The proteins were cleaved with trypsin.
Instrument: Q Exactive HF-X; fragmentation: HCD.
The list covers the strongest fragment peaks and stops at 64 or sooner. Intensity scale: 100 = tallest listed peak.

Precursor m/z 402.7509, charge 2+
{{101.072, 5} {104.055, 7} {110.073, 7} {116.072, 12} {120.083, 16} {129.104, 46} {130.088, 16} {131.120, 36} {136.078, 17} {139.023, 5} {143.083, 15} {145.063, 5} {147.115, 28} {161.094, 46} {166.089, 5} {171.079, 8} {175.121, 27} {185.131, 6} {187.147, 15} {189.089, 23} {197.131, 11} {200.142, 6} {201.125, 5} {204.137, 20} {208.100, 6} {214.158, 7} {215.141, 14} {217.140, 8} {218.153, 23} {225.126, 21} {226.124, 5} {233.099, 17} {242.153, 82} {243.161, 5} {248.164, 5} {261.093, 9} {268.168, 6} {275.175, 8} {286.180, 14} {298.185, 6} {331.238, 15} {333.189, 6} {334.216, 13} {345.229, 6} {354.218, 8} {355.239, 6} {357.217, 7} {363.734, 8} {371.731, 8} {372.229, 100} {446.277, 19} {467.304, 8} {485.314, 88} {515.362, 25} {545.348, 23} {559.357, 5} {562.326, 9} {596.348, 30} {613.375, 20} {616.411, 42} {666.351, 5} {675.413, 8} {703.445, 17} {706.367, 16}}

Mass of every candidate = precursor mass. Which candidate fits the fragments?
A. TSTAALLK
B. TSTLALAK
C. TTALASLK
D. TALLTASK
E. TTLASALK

B fits best.

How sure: confident
Annotation:
m/z 129.10: y1-18
m/z 130.09: y1-17
m/z 147.12: y1
m/z 161.09: a2
m/z 171.08: b2-18
m/z 189.09: b2
m/z 200.14: y2-18
m/z 201.13: y2-17
m/z 218.15: y2
m/z 268.17: internal-TLA-18
m/z 286.18: internal-TLA
m/z 331.24: y3
m/z 515.36: y5
m/z 616.41: y6
m/z 703.45: y7